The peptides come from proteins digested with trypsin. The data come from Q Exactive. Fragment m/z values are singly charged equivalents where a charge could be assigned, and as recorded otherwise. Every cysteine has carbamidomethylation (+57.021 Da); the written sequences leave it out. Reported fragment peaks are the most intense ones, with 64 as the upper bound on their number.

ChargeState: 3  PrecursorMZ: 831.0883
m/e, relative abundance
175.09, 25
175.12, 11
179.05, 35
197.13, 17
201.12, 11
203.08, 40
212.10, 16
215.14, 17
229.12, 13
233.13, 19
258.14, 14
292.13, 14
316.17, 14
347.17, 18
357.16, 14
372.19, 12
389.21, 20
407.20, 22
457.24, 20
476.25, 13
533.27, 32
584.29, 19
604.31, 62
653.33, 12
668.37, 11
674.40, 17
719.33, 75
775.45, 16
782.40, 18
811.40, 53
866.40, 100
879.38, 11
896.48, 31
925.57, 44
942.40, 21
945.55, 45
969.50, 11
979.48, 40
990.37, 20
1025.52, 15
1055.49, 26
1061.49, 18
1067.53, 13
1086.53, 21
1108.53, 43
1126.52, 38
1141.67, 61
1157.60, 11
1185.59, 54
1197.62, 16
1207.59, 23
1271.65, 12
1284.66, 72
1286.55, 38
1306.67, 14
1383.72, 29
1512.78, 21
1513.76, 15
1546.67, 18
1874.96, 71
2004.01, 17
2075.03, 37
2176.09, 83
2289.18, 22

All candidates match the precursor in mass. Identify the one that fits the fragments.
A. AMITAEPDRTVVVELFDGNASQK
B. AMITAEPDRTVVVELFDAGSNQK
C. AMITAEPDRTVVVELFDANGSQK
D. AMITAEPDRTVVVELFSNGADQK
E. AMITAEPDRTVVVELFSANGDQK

Answer: B

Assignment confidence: 99%
Explained peaks: a2 175.09, int IT-H2O 197.13, int TV 201.12, b2 203.08, int IT 215.14, int VE 229.12, y2-NH3 258.14, b3 316.17, y3-NH3 372.19, y3 389.21, y4 476.25, y5 533.27, b11-H2O++ 584.29, y6 604.31, int PDRTVV 668.37, y7 719.33, y8 866.40, y9 979.48, b10 1086.53, y10 1108.53, a11 1157.60, b11 1185.59, y11 1207.59, b12 1284.66, y12 1306.67, b13 1383.72, b14 1512.78, y17 1874.96, y18 2004.01, y19 2075.03, y20 2176.09, y21 2289.18